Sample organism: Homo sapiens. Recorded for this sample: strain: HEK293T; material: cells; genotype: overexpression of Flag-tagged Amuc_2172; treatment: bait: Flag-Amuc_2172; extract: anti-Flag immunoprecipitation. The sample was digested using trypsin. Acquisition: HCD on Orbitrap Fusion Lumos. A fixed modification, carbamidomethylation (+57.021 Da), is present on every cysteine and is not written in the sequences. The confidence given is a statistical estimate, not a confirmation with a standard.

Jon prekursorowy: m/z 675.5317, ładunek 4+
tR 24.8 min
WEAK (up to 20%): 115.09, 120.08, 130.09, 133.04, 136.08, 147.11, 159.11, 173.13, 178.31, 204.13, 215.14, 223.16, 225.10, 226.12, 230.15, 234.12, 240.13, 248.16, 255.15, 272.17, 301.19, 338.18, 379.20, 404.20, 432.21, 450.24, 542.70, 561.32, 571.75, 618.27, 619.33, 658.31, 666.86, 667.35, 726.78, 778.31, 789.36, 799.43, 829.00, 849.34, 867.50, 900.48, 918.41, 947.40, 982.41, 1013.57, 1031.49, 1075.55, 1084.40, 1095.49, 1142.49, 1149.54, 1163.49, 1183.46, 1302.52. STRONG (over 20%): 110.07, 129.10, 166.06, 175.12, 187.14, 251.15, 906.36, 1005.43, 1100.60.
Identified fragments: y1 +R = 175.12 | y2 +P = 272.17 | y3 +C = 432.21 | y5 +GE = 618.27 | y6 +C = 778.31 | y7 +A = 849.34 | y8 +G = 906.36 | y9 +V = 1005.43 | y10 +H = 1142.49 | y10^2+ = 571.75 | y11 +C = 1302.52 | y21^3+ = 829.00 | b2 +TL = 215.14 | y2-NH3 = 255.15 | a2 = 187.14 | imm(H) = 110.07 | imm(C(cam)) = 133.04
Best candidate: TLPCGNHTCEQVCHVGACGECPR, probability 99%
Molecular formula: C105H167N37O37S5 | Precursor mass error: +1.8 ppm | Species: Homo sapiens | Measured neutral mass: 2698.098 Da | Residues the ladder does not order: T1-L2, P3-V12, G19-E20